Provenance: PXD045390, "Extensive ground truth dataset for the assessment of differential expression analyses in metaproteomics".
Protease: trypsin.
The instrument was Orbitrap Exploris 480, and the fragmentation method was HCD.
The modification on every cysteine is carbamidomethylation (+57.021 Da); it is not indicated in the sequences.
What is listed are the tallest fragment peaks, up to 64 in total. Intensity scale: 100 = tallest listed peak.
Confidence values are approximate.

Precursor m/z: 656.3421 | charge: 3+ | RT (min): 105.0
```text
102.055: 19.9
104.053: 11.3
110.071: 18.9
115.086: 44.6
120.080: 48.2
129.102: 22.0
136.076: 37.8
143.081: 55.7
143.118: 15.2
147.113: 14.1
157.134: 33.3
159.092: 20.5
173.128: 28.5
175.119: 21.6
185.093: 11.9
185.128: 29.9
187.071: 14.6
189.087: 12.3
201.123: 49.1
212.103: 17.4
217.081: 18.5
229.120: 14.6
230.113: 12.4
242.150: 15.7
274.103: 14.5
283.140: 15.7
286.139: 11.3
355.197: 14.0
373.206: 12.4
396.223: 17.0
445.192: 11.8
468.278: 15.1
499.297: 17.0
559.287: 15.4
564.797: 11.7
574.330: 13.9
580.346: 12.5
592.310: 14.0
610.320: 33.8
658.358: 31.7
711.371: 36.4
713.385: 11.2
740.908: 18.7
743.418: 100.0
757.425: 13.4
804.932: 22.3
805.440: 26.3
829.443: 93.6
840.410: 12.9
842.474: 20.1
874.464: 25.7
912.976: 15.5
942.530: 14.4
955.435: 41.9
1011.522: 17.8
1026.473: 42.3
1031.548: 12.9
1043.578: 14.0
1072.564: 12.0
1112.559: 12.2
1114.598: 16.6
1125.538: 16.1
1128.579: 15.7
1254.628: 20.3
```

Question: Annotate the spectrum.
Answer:
mz,ion
175.119,y1
499.297,y5
743.418,y7
874.464,y8
1011.522,y9
1112.559,y10
592.310,y11++
1254.628,y12
740.908,y14++
804.932,y16++
912.976,y18++
143.081,b2
230.113,b3
713.385,b8
212.103,b3-H2O
115.086,a2
242.150,int. GAL
274.103,int. SEG
102.055,immonium E
104.053,immonium M
110.071,immonium H
120.080,immonium F
805.440,y16++ isotope

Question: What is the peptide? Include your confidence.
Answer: AASEGALIAATHMPFPGLGR
Match confidence: 99%
Runners-up: none in contention

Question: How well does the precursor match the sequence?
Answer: m/z calculated: 656.3438. Resulting error: -2.5 ppm.

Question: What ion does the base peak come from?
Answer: m/z 743.418 is y7: the last 7 residues (PFPGLGR), charge 1+.